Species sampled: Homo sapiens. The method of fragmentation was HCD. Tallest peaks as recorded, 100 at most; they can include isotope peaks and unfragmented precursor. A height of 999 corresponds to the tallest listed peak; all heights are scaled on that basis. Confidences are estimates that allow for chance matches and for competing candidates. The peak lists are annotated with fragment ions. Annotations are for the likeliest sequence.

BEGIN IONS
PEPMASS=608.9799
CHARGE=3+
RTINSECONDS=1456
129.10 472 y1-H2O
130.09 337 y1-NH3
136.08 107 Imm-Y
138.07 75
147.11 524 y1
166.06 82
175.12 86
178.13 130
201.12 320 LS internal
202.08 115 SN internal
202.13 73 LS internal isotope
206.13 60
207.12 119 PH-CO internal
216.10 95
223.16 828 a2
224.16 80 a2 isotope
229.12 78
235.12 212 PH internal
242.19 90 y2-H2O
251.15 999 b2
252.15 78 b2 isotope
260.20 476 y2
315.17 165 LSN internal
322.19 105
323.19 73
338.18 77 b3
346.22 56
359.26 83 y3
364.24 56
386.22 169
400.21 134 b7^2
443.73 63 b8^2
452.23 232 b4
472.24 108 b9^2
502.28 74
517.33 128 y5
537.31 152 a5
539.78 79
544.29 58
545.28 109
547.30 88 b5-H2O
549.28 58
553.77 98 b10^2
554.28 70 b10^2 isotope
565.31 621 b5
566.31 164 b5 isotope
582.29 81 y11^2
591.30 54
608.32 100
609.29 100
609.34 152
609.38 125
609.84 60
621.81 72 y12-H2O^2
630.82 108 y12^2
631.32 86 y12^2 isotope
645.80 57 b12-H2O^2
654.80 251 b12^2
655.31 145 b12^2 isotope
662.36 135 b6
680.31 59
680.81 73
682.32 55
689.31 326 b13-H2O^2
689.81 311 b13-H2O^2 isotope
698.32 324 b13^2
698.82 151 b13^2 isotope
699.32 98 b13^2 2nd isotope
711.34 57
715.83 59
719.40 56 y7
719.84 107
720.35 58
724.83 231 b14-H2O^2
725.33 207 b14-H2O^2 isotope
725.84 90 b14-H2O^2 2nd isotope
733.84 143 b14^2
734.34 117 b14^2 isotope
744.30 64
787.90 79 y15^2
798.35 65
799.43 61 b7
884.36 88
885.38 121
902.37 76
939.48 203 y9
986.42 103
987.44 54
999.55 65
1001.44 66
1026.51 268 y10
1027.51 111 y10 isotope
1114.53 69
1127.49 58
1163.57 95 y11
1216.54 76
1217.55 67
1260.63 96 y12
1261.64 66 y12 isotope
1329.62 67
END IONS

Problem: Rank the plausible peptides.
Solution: HLSNLPHSGYSDSAVLK
ID confidence: 99%

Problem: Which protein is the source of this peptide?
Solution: Matrin-3 (MATR3, P43243), residues 499 to 515.